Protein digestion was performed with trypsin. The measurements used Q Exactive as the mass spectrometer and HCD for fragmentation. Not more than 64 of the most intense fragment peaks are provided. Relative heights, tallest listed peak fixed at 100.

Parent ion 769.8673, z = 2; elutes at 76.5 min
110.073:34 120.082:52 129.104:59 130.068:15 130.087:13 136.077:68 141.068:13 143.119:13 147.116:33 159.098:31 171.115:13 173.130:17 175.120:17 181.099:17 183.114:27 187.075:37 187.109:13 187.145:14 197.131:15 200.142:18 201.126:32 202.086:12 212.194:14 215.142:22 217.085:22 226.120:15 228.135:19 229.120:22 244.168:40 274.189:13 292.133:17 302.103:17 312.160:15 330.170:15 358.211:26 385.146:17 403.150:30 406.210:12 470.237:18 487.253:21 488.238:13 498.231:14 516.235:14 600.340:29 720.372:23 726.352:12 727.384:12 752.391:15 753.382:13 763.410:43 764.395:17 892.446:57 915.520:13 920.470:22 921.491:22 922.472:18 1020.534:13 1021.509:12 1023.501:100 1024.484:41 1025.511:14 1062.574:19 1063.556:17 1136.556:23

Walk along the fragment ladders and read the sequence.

A neutral mass of 1537.720 Da follows from the precursor at m/z 769.8673 with charge 2+.

Reading from the C-terminal end, the y series starts at water plus a proton (19.018):
y1 147.116: +128.098 = K
y2 244.168: +97.052 = P
y3 358.211: +114.043 = N
y4 487.253: +129.042 = E
y5 600.340: +113.087 = L/I
y6 763.410: +163.070 = Y
y7 892.446: +129.036 = E
y8 1023.501: +131.055 = M
From the end of the y ladder to the whole peptide (MH+): 515.23 = a stretch that the mass alone does not identify

b ladder, read from the N-terminal end, beginning with a proton (1.007):
b 187.075: +186.068 = a gap that could be W, or A + D, or E + G
b 302.103: +115.028 = D
b 403.150: +101.047 = T
b 516.235: +113.085 = L/I

So far the sequence reads (186.068 Da)DTLMEYLENPK, with masses in place of the unread parts. Read L as L or I.

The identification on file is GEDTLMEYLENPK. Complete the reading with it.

186.068: GE, 186.064 by calculation
Calculated mass 1537.697 Da; observed 1537.720 Da.

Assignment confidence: 99%
Matched peaks: 129.104 = y1-H2O, 130.087 = y1-NH3, 136.077 = Imm-Y, 147.116 = y1, 187.075 = b2, 244.168 = y2, 302.103 = b3, 312.160 = internal-DTL-H2O, 330.170 = internal-DTL, 358.211 = y3, 385.146 = b4-H2O, 403.150 = b4, 470.237 = y4-NH3, 487.253 = y4, 488.238 = a5, 498.231 = b5-H2O, 516.235 = b5, 600.340 = y5, 763.410 = y6, 892.446 = y7, 1023.501 = y8, 1136.556 = y9